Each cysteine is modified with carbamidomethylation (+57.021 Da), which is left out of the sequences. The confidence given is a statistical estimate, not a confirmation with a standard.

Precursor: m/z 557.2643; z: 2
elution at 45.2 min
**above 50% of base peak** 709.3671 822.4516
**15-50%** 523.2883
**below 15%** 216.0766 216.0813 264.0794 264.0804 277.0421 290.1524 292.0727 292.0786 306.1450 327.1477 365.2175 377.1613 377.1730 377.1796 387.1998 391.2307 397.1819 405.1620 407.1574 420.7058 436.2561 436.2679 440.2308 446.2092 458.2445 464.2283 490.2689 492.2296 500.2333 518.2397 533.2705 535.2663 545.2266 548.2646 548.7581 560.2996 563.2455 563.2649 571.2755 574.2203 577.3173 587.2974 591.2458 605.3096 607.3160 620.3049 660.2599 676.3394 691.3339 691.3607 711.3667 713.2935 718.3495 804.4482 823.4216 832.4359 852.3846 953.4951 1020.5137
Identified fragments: 365.2175 -> y3+, 436.2561 -> y4+, 523.2883 -> y5+, 709.3671 -> y6+, 822.4516 -> y7+, 953.4951 -> y8+, 292.0786 -> b2+, 405.1620 -> b3+, 591.2458 -> b4+, 691.3607 -> y6-H2O+, 804.4482 -> y7-H2O+, 660.2599 -> b5-H2O+, 264.0804 -> a2+, 563.2455 -> a4+, 548.2646 -> precursor-H2O++, 290.1524 -> int. AFA, 306.1450 -> int. SAF, 377.1796 -> int. SAFA, 387.1998 -> int. IWS, 518.2397 -> int. MIWS
Top hit: CMIWSAFAK (confidence 99%)
Mods: only the fixed ones | Formula: C51H76N12O12S2 | Theoretical neutral mass: 1112.5147 Da | Error: -0.6 ppm | Precursor neutral mass: 1112.514 Da

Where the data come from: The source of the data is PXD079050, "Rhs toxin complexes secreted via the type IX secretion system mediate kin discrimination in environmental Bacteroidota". The sample was obtained from Chryseobacterium nematophagum. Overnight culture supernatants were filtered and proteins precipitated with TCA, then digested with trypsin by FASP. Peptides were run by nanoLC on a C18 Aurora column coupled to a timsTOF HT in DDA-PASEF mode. Experimental condition: material: culture supernatant (secreted proteins); genotype: wild type; time: overnight culture; extract: TCA precipitation. The proteins were cleaved with trypsin. The peptides were measured on timsTOF HT.